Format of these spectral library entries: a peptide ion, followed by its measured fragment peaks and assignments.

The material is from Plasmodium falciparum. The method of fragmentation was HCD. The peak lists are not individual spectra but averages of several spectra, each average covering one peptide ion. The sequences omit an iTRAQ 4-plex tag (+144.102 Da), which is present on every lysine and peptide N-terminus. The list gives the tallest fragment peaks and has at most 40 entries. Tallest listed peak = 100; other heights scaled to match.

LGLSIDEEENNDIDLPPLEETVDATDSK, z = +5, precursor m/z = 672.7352
* 102.055:23 <imm. E>
* 129.103:8
* 133.087:9
* 136.076:18
* 159.092:9
* 183.150:16 <internal LP-CO>
* 201.124:17 <internal LS>
* 211.145:11 <internal LP>
* 217.083:9 <internal TD>
* 229.120:11 <internal ID>
* 230.078:9 <internal ND>
* 241.083:10 <internal EE-H2O>
* 245.078:12 <internal DE>
* 259.094:11 <internal EE>
* 291.216:38 <y_1>
* 308.198:10 <internal LPP>
* 340.188:10 <internal PLE>
* 378.249:100 <y_2>
* 400.306:12 <a_3>
* 428.301:30 <b_3>
* 437.241:20 <internal PPLE>
* 493.276:45 <y_3>
* 497.323:30 <b_4-H2O>
* 515.333:34 <b_4>
* 566.285:16 <internal PPLEE>
* 594.324:24 <y_4>
* 610.407:20 <b_5-H2O>
* 628.417:18 <b_5>
* 649.322:17
* 665.362:18 <y_5>
* 667.332:13 <y_11-H2O++>
* 743.445:49 <b_6>
* 762.378:9 <y_6-H2O>
* 764.390:12 <y_13-H2O++>
* 773.395:21 <y_13++>
* 780.388:24 <y_6>
* 872.489:27 <b_7>
* 881.429:20
* 1001.532:22 <b_8>
* 1130.575:12 <b_9>
Match confidence: confident, 99%

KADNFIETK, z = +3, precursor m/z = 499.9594
* 110.072:10
* 145.109:14 <intact tag>
* 195.159:11
* 209.157:13 <b_1++>
* 228.183:6
* 230.678:7
* 244.675:7 <b_2++>
* 253.189:10
* 266.196:7
* 291.215:49 <y_1>
* 302.189:100 <b_3++>
* 345.213:7
* 348.237:7
* 350.697:20 <b_4-NH3++>
* 358.711:7
* 359.211:71 <b_4++>
* 392.263:78 <y_2>
* 404.300:9
* 409.742:6
* 410.235:13
* 417.745:6
* 418.247:7
* 418.748:80
* 432.745:45 <b_5++>
* 459.270:10
* 466.777:10
* 475.290:6
* 485.286:8
* 489.289:6 <b_6++>
* 494.287:9 <precursor-NH3+++>
* 503.296:64 <y_3-H2O>
* 521.306:78 <y_3>
* 553.809:7 <b_7++>
* 603.371:16 <b_3>
* 634.391:36 <y_4>
* 677.386:7
* 717.415:33 <b_4>
* 836.488:10 <a_5>
* 864.483:20 <b_5>
* 895.503:8 <y_6>
Match confidence: confident, 99%